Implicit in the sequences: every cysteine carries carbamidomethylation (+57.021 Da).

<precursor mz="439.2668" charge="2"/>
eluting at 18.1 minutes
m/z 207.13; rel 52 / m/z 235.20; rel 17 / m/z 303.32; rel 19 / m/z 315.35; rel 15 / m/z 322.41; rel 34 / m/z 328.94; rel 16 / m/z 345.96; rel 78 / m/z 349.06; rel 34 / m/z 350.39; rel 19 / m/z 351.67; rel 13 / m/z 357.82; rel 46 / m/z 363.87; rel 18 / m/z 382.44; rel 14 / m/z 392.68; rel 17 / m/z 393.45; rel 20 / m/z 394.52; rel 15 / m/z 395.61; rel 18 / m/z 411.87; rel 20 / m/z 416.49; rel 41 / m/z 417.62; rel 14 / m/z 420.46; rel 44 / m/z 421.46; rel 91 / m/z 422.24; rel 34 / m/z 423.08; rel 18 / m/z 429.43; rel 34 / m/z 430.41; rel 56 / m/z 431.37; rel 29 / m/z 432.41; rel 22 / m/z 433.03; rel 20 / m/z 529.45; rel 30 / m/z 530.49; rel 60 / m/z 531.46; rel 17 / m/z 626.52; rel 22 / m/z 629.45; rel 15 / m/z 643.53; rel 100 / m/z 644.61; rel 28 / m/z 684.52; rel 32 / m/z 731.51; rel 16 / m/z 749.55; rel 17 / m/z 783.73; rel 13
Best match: YANLLRK
Confidence: 99%
Mods: none
Matched intensity: 39%
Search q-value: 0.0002
Peak assignments: 207.13 = a2, 235.20 = b2, 303.32 = y2, 322.41 = y5++, 357.82 = y6++, 416.49 = y3, 417.62 = y3 13C, 430.41 = p-H2O++, 529.45 = y4, 626.52 = y5-NH3, 643.53 = y5, 644.61 = y5 13C, 731.51 = b6

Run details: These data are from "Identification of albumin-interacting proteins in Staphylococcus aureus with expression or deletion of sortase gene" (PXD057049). The sample comes from Staphylococcus aureus. The sample: genotype: srtA deletion; treatment: albumin bait; extract: albumin pull-down. The protease used was trypsin. Data were collected with CID fragmentation on LTQ Orbitrap Elite. The fragment scans are low resolution (about ±0.5 m/z).